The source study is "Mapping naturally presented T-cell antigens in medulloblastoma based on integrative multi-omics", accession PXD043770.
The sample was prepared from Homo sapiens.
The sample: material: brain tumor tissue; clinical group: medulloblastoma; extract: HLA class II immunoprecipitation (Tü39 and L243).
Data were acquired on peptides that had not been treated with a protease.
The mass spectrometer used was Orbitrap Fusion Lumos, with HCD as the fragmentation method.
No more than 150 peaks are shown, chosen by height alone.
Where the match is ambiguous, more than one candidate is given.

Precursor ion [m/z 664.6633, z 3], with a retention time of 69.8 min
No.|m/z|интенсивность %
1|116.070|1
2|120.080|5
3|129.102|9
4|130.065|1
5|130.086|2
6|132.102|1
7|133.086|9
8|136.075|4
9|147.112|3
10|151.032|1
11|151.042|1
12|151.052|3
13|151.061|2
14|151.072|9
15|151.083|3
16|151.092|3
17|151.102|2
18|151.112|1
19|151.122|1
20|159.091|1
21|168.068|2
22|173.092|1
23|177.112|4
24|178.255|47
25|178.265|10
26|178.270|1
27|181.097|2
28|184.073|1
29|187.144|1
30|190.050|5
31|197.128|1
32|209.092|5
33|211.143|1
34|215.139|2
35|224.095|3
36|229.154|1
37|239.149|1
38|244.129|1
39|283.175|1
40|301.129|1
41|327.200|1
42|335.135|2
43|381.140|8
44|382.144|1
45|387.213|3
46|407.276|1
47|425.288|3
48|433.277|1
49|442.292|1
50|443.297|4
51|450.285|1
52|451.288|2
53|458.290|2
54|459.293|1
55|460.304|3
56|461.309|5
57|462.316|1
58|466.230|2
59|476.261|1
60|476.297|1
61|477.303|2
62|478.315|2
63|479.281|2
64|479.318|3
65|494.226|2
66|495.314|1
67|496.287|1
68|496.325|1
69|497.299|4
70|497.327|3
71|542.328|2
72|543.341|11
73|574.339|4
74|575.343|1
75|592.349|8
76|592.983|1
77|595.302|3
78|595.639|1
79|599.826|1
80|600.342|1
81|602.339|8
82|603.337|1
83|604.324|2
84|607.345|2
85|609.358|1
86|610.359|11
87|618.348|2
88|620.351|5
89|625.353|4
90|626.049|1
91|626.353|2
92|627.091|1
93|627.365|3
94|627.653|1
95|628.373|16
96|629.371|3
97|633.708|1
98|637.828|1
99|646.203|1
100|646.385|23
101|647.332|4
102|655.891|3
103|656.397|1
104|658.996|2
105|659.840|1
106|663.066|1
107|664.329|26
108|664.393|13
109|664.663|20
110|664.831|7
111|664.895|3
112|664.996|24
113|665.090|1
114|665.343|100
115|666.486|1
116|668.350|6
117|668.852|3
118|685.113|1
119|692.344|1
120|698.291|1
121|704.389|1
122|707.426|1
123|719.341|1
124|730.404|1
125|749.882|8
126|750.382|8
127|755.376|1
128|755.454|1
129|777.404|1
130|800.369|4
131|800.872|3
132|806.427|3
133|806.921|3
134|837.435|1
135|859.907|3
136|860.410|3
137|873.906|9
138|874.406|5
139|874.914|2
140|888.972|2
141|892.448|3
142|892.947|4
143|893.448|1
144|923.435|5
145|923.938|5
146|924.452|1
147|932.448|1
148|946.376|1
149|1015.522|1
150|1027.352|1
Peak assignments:
* 147.11 = y1
* 197.13 = y3 2+
* 599.83 = y9 2+
* 668.35 = y10 2+
* 749.88 = y11 2+
* 806.43 = y12 2+
* 892.45 = y14 2+
* 595.30 = y14 3+
* 627.65 = y15 3+
* 209.09 = b2
* 381.14 = b4
* 494.23 = b5
* 800.37 = b13 2+
* 873.91 = b14 2+
* 923.44 = b15 2+
* 129.10 = y1-H2O
* 130.09 = y1-NH3
* 229.15 = y2-NH3
* 659.84 = y10-NH3 2+
* 181.10 = a2
* 466.23 = a5
* 664.66 = p 3+
* 120.08 = F immonium
* 136.08 = Y immonium
* 159.09 = W immonium
* 382.14 = b4 M+1
* 595.64 = y14 3+ M+1
* 665.00 = p 3+ M+1
* 668.85 = y10 2+ M+1
* 750.38 = y11 2+ M+1
* 800.87 = b13 2+ M+1
* 806.92 = y12 2+ M+1
* 874.41 = b14 2+ M+1
* 874.91 = b14 2+ M+2
* 892.95 = y14 2+ M+1
* 893.45 = y14 2+ M+2
* 923.94 = b15 2+ M+1
Best match: [Gln->pyro-Glu]-QPGDIYHQTWARYFVK
Match confidence: 90%
Runners-up: none close
Molecular formula: C95H130N24O24; Error: -0.5 ppm; Share of listed intensity explained: 26%; Bond coverage: 9 of 15; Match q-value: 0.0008; Organism: Homo sapiens